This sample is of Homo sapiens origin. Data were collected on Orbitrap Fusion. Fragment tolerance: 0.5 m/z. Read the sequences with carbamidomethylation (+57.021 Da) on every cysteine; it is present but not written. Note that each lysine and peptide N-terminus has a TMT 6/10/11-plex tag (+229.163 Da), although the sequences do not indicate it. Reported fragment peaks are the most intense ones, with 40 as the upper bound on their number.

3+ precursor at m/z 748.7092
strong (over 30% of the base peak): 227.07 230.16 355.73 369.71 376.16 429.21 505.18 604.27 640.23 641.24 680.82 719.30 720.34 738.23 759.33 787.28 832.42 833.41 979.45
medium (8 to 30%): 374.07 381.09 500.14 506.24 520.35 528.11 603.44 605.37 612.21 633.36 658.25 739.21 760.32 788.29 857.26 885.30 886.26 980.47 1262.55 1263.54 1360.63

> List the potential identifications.
1. S[Phospho]FGHFPGPEFLDVEK [confident]

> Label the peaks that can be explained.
[(376.16, "y1"), (505.18, "y2"), (604.27, "y3"), (719.30, "y4"), (832.42, "y5"), (979.45, "y6"), (603.44, "y8++"), (1262.55, "y9"), (680.82, "y10++"), (738.23, "b4"), (369.71, "b4++"), (885.30, "b5"), (520.35, "b7++"), (633.36, "b9++"), (640.23, "b4-H3PO4"), (787.28, "b5-H3PO4"), (658.25, "b10-H3PO4++"), (857.26, "a5"), (605.37, "y3 13C"), (720.34, "y4 13C"), (833.41, "y5 13C"), (980.47, "y6 13C")]

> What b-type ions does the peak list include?
b4, b5, b7 and b9.

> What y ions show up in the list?
y1, y2, y3, y4, y5, y6, y8, y9 and y10.

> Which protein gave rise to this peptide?
Rho GTPase-activating protein 12 (ARHGAP12, Q8IWW6), residues 176 to 190.

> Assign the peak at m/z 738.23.
Assignment for m/z 738.23: b4, i.e. the first 4 residues (SFGH), charge 1+.